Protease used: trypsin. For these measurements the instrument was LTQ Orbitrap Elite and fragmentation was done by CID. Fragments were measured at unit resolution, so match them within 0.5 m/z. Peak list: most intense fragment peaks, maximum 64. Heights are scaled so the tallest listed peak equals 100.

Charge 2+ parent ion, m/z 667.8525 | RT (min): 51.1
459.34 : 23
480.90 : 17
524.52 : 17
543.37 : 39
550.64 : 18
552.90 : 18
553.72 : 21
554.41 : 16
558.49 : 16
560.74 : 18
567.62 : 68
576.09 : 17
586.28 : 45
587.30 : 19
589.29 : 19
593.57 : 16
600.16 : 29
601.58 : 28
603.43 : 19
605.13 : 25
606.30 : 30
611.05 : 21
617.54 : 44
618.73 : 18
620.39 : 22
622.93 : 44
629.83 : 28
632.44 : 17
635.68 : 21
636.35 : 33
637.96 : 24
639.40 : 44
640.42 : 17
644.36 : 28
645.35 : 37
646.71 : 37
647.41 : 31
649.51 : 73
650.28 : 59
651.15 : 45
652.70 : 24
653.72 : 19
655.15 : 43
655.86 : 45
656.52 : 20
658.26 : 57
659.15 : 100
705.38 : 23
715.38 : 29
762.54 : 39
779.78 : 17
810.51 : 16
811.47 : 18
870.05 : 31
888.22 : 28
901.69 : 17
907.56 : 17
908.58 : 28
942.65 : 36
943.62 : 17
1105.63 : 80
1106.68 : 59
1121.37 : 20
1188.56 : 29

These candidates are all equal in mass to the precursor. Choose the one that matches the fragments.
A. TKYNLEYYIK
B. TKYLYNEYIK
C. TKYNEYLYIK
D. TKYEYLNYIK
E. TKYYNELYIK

Chosen: A (TKYNLEYYIK).

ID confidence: near certain
Ion assignments: 586.28 -> y4 | 587.30 -> y4 13C | 603.43 -> b5-NH3 | 617.54 -> y9++ | 620.39 -> b5 | 659.15 -> p-H2O++ | 715.38 -> y5 | 810.51 -> y6-H2O | 811.47 -> y6-NH3 | 942.65 -> y7 | 943.62 -> y7 13C | 1105.63 -> y8 | 1106.68 -> y8 13C | 1188.56 -> b9